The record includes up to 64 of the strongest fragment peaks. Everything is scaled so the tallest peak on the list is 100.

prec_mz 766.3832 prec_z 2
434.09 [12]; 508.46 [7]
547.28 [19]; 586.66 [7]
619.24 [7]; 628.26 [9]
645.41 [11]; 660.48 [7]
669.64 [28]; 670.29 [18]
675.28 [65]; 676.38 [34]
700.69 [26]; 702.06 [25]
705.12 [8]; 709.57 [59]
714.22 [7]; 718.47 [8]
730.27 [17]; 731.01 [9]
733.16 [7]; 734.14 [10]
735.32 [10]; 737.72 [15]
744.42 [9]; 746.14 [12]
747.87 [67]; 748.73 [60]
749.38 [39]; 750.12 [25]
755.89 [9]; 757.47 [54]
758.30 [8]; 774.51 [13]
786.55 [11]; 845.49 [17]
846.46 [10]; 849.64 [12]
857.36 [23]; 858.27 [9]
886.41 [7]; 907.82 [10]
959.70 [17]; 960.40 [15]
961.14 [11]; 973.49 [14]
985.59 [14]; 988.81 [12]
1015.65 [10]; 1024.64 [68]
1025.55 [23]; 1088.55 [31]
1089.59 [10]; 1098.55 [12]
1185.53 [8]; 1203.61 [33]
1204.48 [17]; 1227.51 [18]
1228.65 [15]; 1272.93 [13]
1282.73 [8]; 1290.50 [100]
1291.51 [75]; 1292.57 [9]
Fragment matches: 434.09 y4 | 547.28 y5 +L | 675.28 y6 +Q | 774.51 y7 +V | 845.49 y8 +A | 973.49 y9 +Q | 1088.55 y10 +D | 1203.61 y11 +D | 1290.50 y12 +S | 857.36 b8 | 1098.55 b10 +QL | 1227.51 b11 +E | 1185.53 y11-H2O | 670.29 b6-NH3 | 730.27 a7 | 757.47 parent-H2O^2 | 676.38 y6 isotope | 846.46 y8 isotope | 858.27 b8 isotope | 1089.59 y10 isotope | 1204.48 y11 isotope | 1228.65 b11 isotope | 1291.51 y12 isotope
Possible identities:
* LQSDDQAVQLEASK (high)
Mods: none
Formula: C63H106N18O26
Error: -0.5 ppm
Matched intensity: 46%
Bonds covered: 10 of 13
Observed mass: 1530.752 Da
Order not fixed by the main ion series: L1-Q2, A12-K14

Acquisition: The sample derives from Ceratopteris richardii. Sample details: run type: fraction series; material: frond extract; extract: native extract, size exclusion chromatography. Protein digestion was performed with trypsin. Tandem mass spectra were obtained on Orbitrap Fusion. MS2 resolution: low (0.5 m/z tolerance).